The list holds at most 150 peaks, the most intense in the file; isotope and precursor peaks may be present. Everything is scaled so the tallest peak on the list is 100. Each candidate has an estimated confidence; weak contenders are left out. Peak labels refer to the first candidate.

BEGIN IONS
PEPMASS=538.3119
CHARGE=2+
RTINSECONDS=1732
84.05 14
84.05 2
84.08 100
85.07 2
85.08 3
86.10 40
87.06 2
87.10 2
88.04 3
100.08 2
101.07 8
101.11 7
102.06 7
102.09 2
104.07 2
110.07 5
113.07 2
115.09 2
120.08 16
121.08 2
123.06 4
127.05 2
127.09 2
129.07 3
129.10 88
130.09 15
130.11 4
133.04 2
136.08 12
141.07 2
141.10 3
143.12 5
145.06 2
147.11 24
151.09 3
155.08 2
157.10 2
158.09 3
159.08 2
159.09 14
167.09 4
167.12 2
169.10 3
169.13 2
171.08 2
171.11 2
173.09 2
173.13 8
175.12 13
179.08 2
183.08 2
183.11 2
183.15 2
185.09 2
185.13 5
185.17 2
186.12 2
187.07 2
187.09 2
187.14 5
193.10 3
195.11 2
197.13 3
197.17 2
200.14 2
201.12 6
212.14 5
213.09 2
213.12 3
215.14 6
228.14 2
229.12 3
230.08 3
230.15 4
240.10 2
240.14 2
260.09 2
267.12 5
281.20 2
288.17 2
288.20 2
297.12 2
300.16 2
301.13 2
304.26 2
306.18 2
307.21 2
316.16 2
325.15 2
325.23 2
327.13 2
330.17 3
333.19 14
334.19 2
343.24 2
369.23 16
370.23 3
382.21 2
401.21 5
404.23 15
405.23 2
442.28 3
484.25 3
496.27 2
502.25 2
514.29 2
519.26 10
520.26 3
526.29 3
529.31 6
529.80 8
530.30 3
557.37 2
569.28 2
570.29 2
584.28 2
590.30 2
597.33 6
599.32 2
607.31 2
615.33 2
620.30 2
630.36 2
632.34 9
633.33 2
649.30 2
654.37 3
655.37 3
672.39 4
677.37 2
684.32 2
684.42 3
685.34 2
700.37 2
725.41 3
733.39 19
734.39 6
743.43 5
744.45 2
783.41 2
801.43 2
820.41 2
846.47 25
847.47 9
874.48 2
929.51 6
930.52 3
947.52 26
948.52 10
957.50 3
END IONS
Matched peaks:
  84.08 imm. K-NH3
  85.08 imm. K-NH3 iso1
  86.10 imm. L/I
  87.10 imm. L/I iso1
  88.04 imm. D
  101.11 a1
  129.10 y1-H2O
  130.09 y1-NH3
  130.11 y1-H2O iso1
  147.11 y1
  159.09 imm. W
  212.14 b2-H2O
  213.12 b2-NH3
  230.15 b2
  300.16 LDA internal
  316.16 y2-NH3
  325.23 b3-H2O
  330.17 TLD internal
  333.19 y2
  334.19 y2 iso1
  343.24 b3
  401.21 TLDA internal
  404.23 y3
  405.23 y3 iso1
  519.26 y4
  520.26 y4 iso1
  529.31 precursor-H2O^2
  529.80 precursor-NH3^2
  530.30 precursor-NH3^2 iso1
  557.37 b5
  632.34 y5
  655.37 b6-NH3
  672.39 b6
  725.41 b7-H2O
  733.39 y6
  734.39 y6 iso1
  743.43 b7
  846.47 y7
  847.47 y7 iso1
  929.51 b8
  930.52 b8 iso1
  947.52 y8
  948.52 y8 iso1
Leading candidate: KTLTLDAWK
Certainty: 99%
Calculated monoisotopic mass: 1074.6073 Da; Mass error: +1.8 ppm; Intensity explained: 61%; Cleavages seen: 8 of 8; Source protein: threonine--tRNA ligase (TGGT1_300260, A0A125YPX4); Taxon: Toxoplasma gondii; Neutral mass: 1074.609 Da; Stretches of unproven order: none

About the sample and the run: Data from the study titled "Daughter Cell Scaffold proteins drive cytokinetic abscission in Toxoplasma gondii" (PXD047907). Sampled organism(s): Toxoplasma gondii GT1. The enzyme used for digestion was trypsin. Instrument: Q Exactive.